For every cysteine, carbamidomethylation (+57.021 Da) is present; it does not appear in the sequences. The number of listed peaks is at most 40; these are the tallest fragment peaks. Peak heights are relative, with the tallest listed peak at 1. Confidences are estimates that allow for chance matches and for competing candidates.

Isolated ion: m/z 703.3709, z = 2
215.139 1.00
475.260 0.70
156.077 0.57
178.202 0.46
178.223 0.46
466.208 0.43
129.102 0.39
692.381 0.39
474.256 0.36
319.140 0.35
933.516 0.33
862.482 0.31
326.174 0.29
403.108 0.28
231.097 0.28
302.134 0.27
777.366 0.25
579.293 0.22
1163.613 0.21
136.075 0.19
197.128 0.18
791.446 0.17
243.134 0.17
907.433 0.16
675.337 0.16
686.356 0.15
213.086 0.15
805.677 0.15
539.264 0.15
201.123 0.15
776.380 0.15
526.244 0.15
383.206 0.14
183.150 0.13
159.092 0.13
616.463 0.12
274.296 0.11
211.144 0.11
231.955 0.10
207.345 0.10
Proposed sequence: EITEAAVLLFYH
Confidence in the match: confident
Calculated monoisotopic mass: 1404.7289 Da; Mass error: -1.2 ppm; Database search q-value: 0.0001; Precursor neutral mass: 1404.727 Da; Residues whose order the peaks leave open: E1-I2, T3-E4
Peak annotations: imm(Y) 136.075, y1 156.077, internal TE-H2O 213.086, a2 215.139, internal TE 231.097, b2 243.134, internal TEA 302.134, y2 319.140, b3-H2O 326.174, y3 466.208, b5-H2O 526.244, y4 579.293, y5 692.381, y6 791.446, y7 862.482, y8 933.516, y10 1163.613

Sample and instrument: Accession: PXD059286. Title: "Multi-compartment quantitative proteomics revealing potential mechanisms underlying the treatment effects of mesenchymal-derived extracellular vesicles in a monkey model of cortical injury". The specimen is from Macaca mulatta. Sample details: material: depleted plasma; health: cortical injury of primary motor cortex; time: 14 days after injury (before second infusion). The peptides come from proteins digested with trypsin. Instrument: Orbitrap Fusion Lumos; fragmentation: HCD.